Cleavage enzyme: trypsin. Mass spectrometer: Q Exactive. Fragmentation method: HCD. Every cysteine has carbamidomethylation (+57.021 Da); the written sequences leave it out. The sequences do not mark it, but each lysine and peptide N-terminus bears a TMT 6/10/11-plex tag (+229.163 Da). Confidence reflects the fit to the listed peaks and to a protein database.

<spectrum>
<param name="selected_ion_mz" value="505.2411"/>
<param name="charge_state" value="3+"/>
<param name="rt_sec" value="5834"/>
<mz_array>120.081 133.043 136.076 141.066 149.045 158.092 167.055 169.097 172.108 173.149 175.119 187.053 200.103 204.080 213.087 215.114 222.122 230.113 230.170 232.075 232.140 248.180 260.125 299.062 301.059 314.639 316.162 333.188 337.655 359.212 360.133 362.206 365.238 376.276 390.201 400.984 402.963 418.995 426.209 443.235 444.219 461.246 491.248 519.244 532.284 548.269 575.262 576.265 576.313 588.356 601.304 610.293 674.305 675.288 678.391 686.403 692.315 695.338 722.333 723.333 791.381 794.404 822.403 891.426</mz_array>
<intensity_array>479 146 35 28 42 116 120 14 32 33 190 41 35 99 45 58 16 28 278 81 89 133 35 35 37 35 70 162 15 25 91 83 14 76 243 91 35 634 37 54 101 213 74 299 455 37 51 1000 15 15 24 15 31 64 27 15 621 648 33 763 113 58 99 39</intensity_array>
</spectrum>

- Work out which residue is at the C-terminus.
  Residue: arginine (R).

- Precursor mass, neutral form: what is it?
  1512.701 Da = 3 × (m/z − 1.00728).

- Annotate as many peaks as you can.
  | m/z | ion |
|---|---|
| 576.265 | b3+ |
| 723.333 | b4+ |
| 695.338 | a4+ |
| 692.315 | y6+ |
| 120.081 | immonium F |
| 532.284 | y5+ |
| 519.244 | b2+ |
| 230.170 | intact tag |
| 390.201 | b1+ |
| 461.246 | y4+ |
| 175.119 | y1+ |
| 333.188 | y3+ |
| 133.043 | immonium C(cam) |
| 158.092 | y1-NH3+ |
| 791.381 | y7+ |
| 444.219 | y4-NH3+ |
| 204.080 | int. CA-CO |
| 822.403 | b5+ |
| 360.133 | int. CAQ |
| 232.140 | y2+ |
| 362.206 | a1+ |
| 232.075 | int. CA |
| 491.248 | a2+ |
| 316.162 | y3-NH3+ |
| 675.288 | y6-NH3+ |
| 215.114 | y2-NH3+ |
| 794.404 | a5+ |
| 443.235 | y4-H2O+ |
| 548.269 | a3+ |
| 200.103 | int. AQ |
| 172.108 | int. AQ-CO |
| 674.305 | y6-H2O+ |
| 230.113 | int. QT |
| 222.122 | y4-H2O++ |
| 337.655 | y6-H2O++ |

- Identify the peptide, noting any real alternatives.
  CEGFVCAQTGR (secure)

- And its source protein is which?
  Complement component C8 beta chain (C8B, P07358), residues 122 to 132.